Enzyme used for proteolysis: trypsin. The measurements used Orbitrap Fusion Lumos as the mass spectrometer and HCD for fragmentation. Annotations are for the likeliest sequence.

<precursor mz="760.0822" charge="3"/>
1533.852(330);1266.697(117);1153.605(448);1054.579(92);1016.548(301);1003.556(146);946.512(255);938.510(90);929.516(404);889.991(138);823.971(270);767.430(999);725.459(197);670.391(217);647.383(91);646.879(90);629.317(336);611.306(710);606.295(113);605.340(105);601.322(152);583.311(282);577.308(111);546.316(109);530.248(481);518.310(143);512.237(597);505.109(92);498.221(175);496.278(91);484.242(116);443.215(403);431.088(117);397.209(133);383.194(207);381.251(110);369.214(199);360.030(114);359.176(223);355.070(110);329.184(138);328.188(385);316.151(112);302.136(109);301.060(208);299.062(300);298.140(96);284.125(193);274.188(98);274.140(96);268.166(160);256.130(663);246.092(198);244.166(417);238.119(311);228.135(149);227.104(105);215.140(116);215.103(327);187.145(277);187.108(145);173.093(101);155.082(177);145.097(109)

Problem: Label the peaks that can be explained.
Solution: 244.166 -> y2; 606.295 -> y5; 929.516 -> y8; 1016.548 -> y9; 1153.605 -> y10; 577.308 -> y10++; 1266.697 -> y11; 1533.852 -> y14; 767.430 -> y14++; 823.971 -> y15++; 946.512 -> y17++; 173.093 -> b2; 274.140 -> b3; 328.188 -> y3-NH3; 155.082 -> b2-H2O; 256.130 -> b3-H2O; 369.214 -> b4-H2O; 484.242 -> b5-NH3; 145.097 -> a2; 268.166 -> int LPG; 329.184 -> int TLN; 359.176 -> int LNM; 381.251 -> int LPGL; 518.310 -> int PGLIH; 605.340 -> int PGLIHS

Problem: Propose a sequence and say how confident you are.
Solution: {"ATTLNMLPGLIHSPLIC[Carbamidomethyl]TTPK": "99%"}

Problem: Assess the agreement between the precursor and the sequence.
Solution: Computed m/z 760.0814, giving +1.0 ppm error.